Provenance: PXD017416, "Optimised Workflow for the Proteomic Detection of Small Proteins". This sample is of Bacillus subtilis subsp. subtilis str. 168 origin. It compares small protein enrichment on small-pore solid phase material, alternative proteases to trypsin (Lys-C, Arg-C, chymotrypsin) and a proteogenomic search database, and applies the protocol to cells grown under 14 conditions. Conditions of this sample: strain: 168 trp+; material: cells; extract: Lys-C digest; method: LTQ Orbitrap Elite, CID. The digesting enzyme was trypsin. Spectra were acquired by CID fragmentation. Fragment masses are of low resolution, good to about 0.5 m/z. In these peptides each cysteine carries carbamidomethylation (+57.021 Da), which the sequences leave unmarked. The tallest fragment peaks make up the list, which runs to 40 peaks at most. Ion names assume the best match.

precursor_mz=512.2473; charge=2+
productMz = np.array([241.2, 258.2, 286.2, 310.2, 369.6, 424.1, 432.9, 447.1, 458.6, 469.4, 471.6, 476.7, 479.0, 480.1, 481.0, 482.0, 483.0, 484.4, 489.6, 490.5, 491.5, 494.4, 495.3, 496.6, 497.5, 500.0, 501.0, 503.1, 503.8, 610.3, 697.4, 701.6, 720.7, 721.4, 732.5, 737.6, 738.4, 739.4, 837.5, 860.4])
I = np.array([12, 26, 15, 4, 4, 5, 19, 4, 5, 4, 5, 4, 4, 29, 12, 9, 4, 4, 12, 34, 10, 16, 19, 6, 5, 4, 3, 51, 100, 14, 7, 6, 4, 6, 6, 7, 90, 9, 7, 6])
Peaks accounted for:
- a_2, 258.2
- b_2, 286.2
- y_2, 310.2
- y_4, 495.3
- p-H2O^2, 503.1
- y_5, 610.3
- b_6-NH3, 697.4
- y_6-NH3, 721.4
- y_6, 738.4
- y_6+i, 739.4
- y_7, 837.5
- b_7-NH3, 860.4
Leading candidate: WVQDNAYK (prob. 99%)
Molecular formula: C47H66N12O14 | Theoretical neutral mass: 1022.4821 Da | Precursor error: -2.0 ppm | Cleavages seen: 5 of 7 | Protein: Putative carboxypeptidase YodJ (yodJ, O34866) | Species: Bacillus subtilis | Measured neutral mass: 1022.480 Da